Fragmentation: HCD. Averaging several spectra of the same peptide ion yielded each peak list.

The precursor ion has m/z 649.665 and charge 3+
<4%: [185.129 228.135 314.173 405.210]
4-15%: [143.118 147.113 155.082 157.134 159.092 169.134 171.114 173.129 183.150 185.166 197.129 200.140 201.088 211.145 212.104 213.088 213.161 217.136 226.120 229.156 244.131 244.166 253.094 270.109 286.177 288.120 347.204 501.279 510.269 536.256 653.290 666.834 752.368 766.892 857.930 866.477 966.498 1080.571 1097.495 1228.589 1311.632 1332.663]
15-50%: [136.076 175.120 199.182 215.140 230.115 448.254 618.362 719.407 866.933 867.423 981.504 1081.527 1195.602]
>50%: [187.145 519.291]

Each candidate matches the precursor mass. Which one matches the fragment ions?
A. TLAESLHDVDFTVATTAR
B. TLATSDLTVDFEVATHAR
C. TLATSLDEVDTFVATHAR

A, i.e. TLAESLHDVDFTVATTAR. Count of matched b and y ions: 20 for A, 4 for B and 4 for C.

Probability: 0.99
Marked peaks:
143.118,VA-CO internal
157.134,LA-CO internal
171.114,VA internal
175.120,y1
185.129,LA internal
187.145,a2
197.129,b2-H2O
201.088,AE internal
215.140,b2
253.094,HD internal
270.109,AES-H2O internal
286.177,b3
288.120,AES internal
314.173,LAE internal
347.204,y3
448.254,y4
501.279,y5-H2O
519.291,y5
618.362,y6
666.834,y12(2+)
719.407,y7
766.892,y14(2+)
857.930,y16-H2O(2+)
866.477,y8
866.933,y16(2+)
867.423,b8
966.498,b9
981.504,y9
1080.571,y10
1081.527,b10
1195.602,y11
1228.589,b11
1311.632,b12-H2O
1332.663,y12